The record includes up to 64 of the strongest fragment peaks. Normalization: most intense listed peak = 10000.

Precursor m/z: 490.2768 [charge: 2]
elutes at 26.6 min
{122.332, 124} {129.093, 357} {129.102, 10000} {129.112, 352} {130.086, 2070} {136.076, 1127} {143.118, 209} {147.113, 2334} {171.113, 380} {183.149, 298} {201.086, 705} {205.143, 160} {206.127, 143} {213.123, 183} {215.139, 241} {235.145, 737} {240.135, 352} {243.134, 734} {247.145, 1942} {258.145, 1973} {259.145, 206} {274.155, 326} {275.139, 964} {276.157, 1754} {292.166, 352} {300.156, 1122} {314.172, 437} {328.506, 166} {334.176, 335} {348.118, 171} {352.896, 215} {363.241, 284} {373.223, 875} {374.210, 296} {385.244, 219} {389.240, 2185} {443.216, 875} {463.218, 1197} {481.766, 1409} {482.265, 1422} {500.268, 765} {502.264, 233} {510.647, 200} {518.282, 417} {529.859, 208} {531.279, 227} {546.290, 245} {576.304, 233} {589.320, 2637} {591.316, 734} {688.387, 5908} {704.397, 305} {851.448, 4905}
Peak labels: 147.113 -> y(1) +K, 276.157 -> y(2) +E, 389.240 -> y(3) +I, 518.282 -> y(4) +E, 589.320 -> y(5) +A, 688.387 -> y(6) +V, 851.448 -> y(7) +Y, 292.166 -> b(2) +KY, 591.316 -> b(5) +VAE, 704.397 -> b(6) +I, 129.102 -> y(1)-H2O, 130.086 -> y(1)-NH3, 258.145 -> y(2)-H2O, 500.268 -> y(4)-H2O, 274.155 -> b(2)-H2O, 275.139 -> b(2)-NH3, 373.223 -> b(3)-H2O, 374.210 -> b(3)-NH3, 363.241 -> a(3), 481.766 -> prec-NH3++, 143.118 -> internal-VA-CO, 171.113 -> internal-VA, 201.086 -> internal-AE, 215.139 -> internal-EI-CO, 243.134 -> internal-EI, 300.156 -> internal-VAE, 314.172 -> internal-AEI, 334.176 -> internal-YVA, 443.216 -> internal-AEIE, 463.218 -> internal-YVAE, 136.076 -> Y immonium, 482.265 -> prec-NH3++ M+1
Rank 1: KYVAEIEK
ID confidence: 99%
Mods: none; Elemental formula: C45H74N10O14; Calculated monoisotopic mass: 978.5386 Da; Mass error: +0.5 ppm; Bond coverage: 7 of 7; Neutral mass: 978.539 Da; Stretches of unproven order: none

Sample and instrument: Sample: Homo sapiens. The peptide ions were fragmented by HCD.